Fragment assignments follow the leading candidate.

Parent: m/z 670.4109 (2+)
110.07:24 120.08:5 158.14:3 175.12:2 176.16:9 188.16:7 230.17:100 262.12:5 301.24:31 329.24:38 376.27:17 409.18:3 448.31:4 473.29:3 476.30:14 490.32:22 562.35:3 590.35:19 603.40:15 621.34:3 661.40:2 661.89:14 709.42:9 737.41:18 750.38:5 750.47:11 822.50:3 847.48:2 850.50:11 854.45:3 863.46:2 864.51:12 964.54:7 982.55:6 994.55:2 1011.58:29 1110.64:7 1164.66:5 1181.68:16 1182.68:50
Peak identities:
* 376.27 = y1 +K(tmt)
* 490.32 = y2 +N
* 603.40 = y3 +L
* 750.47 = y4 +F
* 864.51 = y5 +N
* 1011.58 = y6 +F
* 329.24 = b1 +(tmt)-V
* 476.30 = b2 +F
* 590.35 = b3 +N
* 737.41 = b4 +F
* 850.50 = b5 +L
* 964.54 = b6 +N
* 473.29 = y2-NH3
* 847.48 = y5-NH3
* 994.55 = y6-NH3
* 301.24 = a1
* 448.31 = a2
* 562.35 = a3
* 709.42 = a4
* 822.50 = a5
* 661.40 = p-H2O²⁺
* 661.89 = p-NH3²⁺
* 262.12 = int. FN
* 409.18 = int. FNF
* 120.08 = Imm-F
* 230.17 = tag ion
Matches:
1. (tmt)-VFNFLNK(tmt) | 99%
PTMs: a TMT 6/10/11-plex tag on the N-terminus and a TMT 6/10/11-plex tag on K7
Molecular formula: C59[13C]8H104N12[15N]2O14
Monoisotopic mass: 1338.8066 Da
Share of listed intensity explained: 74%

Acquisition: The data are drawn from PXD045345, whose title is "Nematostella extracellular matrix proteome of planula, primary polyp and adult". Biological source: Nematostella vectensis. The digesting enzyme was trypsin. For these measurements the instrument was Q Exactive.